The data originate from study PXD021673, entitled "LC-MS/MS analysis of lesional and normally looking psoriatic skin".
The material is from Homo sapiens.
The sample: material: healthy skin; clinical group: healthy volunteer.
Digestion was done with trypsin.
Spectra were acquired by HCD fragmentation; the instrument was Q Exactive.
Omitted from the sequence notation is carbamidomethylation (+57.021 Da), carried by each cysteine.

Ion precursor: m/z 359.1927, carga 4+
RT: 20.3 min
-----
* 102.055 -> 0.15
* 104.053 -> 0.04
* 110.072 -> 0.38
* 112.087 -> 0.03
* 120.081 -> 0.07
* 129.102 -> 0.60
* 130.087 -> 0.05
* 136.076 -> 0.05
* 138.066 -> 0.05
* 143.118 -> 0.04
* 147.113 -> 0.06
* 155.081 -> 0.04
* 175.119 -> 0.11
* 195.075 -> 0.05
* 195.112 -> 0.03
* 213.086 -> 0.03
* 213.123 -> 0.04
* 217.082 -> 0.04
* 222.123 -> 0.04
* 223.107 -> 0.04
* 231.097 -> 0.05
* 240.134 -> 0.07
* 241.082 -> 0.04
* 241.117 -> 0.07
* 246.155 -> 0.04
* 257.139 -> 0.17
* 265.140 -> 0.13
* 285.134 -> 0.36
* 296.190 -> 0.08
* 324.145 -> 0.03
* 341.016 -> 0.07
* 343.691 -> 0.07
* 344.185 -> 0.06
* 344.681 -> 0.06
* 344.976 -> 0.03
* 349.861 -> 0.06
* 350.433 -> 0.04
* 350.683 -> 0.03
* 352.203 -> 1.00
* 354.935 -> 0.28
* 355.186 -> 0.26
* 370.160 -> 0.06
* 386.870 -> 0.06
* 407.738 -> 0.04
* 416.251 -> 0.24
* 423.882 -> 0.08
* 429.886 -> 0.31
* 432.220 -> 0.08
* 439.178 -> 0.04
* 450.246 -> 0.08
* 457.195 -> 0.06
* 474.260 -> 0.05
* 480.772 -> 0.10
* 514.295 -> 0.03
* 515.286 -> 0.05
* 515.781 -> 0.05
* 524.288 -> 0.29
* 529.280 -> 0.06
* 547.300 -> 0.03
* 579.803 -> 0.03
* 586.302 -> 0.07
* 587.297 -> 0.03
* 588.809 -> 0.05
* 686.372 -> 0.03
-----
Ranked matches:
  KEESEKPRGFAR, probability 99%
Formula: C61H100N20O20
Calculated monoisotopic mass: 1432.7423 Da
Precursor mass error: -0.4 ppm
Backbone bonds with an ion: 8 of 11
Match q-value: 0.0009
Source protein: Chromobox protein homolog 1 (CBX1, P83916)
Position in protein: 104-115
Neutral mass: 1432.742 Da
Explained peaks:
Imm-E 102.06
Imm-R-17 112.09
Imm-F 120.08
y1 175.12
internal ES 217.08
b2-18 240.13
b2-17 241.12
y2 246.16
y6-17^2 343.69
y9^3 349.86
y6^2 352.20
precursor-17^4 354.94
precursor-17^4 M+1 355.19
b3-17 370.16
y7-17^2 407.74
y7^2 416.25
y4 450.25
b4-17 457.20
y8^2 480.77
y9-18^2 515.29
y9^2 524.29
y10-18^2 579.80
y10^2 588.81
y6-17 686.37